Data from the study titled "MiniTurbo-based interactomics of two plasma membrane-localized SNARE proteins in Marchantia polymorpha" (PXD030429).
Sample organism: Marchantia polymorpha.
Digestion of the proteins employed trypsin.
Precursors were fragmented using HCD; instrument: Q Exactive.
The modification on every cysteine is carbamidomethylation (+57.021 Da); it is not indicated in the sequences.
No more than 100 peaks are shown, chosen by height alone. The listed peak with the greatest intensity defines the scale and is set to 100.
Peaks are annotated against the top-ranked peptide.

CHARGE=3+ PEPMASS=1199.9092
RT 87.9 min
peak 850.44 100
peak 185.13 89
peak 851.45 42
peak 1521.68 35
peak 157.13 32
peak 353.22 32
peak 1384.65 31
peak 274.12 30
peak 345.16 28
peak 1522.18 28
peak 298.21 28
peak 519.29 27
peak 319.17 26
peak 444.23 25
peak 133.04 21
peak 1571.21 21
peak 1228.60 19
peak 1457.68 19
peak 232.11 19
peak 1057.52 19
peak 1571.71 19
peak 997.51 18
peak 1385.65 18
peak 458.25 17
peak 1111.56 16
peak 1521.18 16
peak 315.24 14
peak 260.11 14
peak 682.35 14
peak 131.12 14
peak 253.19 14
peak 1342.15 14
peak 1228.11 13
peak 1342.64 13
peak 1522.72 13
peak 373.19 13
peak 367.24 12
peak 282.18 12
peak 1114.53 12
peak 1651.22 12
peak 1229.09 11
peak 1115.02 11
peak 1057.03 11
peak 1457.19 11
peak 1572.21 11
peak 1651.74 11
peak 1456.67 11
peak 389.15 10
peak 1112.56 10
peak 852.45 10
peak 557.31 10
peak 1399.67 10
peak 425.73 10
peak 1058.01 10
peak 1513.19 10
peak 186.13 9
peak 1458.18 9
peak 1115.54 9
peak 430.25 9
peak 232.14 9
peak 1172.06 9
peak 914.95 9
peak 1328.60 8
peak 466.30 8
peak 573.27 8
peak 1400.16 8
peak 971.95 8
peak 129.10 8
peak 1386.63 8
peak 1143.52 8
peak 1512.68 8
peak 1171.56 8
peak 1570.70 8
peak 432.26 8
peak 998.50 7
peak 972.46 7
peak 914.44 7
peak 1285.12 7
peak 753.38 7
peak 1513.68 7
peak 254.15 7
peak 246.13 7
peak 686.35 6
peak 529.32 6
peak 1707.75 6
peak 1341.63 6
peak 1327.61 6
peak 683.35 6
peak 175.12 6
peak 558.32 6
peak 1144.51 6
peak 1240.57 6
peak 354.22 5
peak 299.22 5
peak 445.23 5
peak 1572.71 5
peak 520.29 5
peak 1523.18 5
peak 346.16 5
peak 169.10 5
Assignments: 175.12 is y1+ +R, 232.14 is y2+ +G, 319.17 is y3+ +S, 432.26 is y4+ +I, 519.29 is y5+ +S, 682.35 is y6+ +Y, 753.38 is y7+ +A, 850.44 is y8+ +P, 425.73 is y8++, 997.51 is y9+ +F, 1111.56 is y10+ +N, 1327.61 is y12+ +SE, 1384.65 is y13+ +G, 914.44 is y17++, 971.95 is y18++ +D, 1057.03 is y20++ +GL, 1114.53 is y21++ +D, 1228.11 is y23++ +NL, 1341.63 is y25++ +NL, 1456.67 is y27++ +DD, 1521.18 is y28++ +E, 185.13 is b2+ +IA, 298.21 is b3+ +L, 458.25 is b4+ +C, 557.31 is b5+ +V, 686.35 is b6+ +E, 1143.52 is b10+, 1512.68 is y28-NH3++, 1240.57 is b11-NH3+, 157.13 is a2+, 430.25 is a4+, 529.32 is a5+, 1115.54 is a10+, 169.10 is internal PA, 232.11 is internal CV-CO, 246.13 is internal LC-CO, 260.11 is internal CV, 274.12 is internal LC, 345.16 is internal ALC, 373.19 is internal LCV, 389.15 is internal CVE, 444.23 is internal ALCV, 133.04 is immonium C(cam), 186.13 is b2+ 13C, 299.22 is b3+ 13C, 346.16 is internal ALC 13C, 445.23 is internal ALCV 13C, 520.29 is y5+ 13C, 558.32 is b5+ 13C, 683.35 is y6+ 13C, 851.45 is y8+ 13C, 852.45 is y8+ 13C2, 914.95 is y17++ 13C, 972.46 is y18++ 13C, 1057.52 is y20++ 13C, 1058.01 is y20++ 13C2, 1112.56 is y10+ 13C, 1328.60 is y12+ 13C, 1385.65 is y13+ 13C, 1513.19 is y28-NH3++ 13C, 1513.68 is y28-NH3++ 13C2, 1521.68 is y28++ 13C, 1522.18 is y28++ 13C2
Rank 1: IALCVEDDNLNLDGLDKDTVGSENFPAYSISGR (high, 99%)
Molecular formula: C153H241N41O57S
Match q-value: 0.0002
Measured neutral mass: 3596.706 Da
Order not shown by the fragments: I1-A2, N9-L10, N11-L12, G14-L15, K17-V20, S22-E23